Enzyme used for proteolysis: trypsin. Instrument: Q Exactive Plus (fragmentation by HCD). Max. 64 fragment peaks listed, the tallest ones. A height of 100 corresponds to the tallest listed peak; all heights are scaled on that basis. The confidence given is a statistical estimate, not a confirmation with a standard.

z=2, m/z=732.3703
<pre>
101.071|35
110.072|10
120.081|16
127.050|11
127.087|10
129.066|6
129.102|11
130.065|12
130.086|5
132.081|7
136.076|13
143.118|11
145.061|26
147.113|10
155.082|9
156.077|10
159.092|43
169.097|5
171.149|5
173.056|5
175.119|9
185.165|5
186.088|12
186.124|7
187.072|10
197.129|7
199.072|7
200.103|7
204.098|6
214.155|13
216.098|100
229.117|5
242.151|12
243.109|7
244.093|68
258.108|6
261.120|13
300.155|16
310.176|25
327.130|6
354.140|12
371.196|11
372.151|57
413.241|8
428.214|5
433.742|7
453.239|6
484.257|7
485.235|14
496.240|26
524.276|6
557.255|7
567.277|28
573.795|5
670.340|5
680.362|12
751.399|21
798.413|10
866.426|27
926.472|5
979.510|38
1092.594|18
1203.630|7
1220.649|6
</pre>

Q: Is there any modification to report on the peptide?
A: Yes, as follows: carbamidomethylation on the N-terminus.

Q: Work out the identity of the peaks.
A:
147.113,y1 +K
310.176,y2 +Y
496.240,y4 +GE
567.277,y5 +A
680.362,y6 +L
751.399,y7 +A
866.426,y8 +D
979.510,y9 +I
1092.594,y10 +I
1220.649,y11 +Q
173.056,b1 +[Carbamidomethyl]-D
244.093,b2 +A
372.151,b3 +Q
485.235,b4 +I
129.102,y1-H2O
130.086,y1-NH3
1203.630,y11-NH3
354.140,b3-H2O
145.061,a1
216.098,a2
129.066,int AG
187.072,int DA
200.103,int AQ
214.155,int QI-CO
229.117,int ID
242.151,int QI
258.108,int AGE
300.155,int IDA
413.241,int IIDA
101.071,imm Q
136.076,imm Y

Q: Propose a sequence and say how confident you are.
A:
1) [Carbamidomethyl]-DAQIIDALAGEYK (fairly confident, 85%)

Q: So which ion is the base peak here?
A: The ion a2 accounts for m/z 216.098: the first 2 residues (DA), charge 1+, minus CO.